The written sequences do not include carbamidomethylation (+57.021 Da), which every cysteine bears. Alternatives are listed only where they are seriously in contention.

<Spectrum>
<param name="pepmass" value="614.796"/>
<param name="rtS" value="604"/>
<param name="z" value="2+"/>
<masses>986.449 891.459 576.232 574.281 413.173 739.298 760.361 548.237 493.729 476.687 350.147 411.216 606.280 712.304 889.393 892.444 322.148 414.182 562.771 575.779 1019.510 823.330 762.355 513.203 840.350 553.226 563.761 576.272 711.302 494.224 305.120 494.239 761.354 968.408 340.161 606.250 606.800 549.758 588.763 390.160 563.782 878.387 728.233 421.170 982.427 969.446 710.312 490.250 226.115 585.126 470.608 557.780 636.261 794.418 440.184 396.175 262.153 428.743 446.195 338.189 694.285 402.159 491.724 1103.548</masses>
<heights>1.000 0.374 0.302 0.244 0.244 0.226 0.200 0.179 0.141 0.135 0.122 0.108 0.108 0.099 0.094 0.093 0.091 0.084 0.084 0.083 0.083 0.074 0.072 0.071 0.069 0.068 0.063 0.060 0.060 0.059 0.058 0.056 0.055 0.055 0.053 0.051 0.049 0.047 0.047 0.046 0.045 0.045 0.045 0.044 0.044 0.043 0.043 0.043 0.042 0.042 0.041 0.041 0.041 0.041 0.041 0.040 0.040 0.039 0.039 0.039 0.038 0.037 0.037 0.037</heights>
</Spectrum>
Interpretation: NKPEWYYTK
Certainty: 99%
Chemical formula: C59H81N13O16; Calculated mass: 1227.5924 Da; Bonds covered: 6 of 8; Neutral mass: 1227.577 Da; Order taken from the database: Y7-K9
Fragment annotation:
  226.115 b2-17
  411.216 y3
  493.729 y7^2
  557.780 y8^2
  574.281 y4
  606.280 precursor-17^2
  739.298 int. PEWYY
  760.361 y5
  840.350 int. PEWYYT
  889.393 y6
  969.446 y7-17
  986.449 y7

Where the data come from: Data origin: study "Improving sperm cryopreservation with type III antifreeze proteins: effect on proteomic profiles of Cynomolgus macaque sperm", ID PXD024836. Conditions of this sample: organism: Macaca fascicularis; material: sperm. Cleavage enzyme: trypsin. Tandem mass spectra were obtained on timsTOF Pro.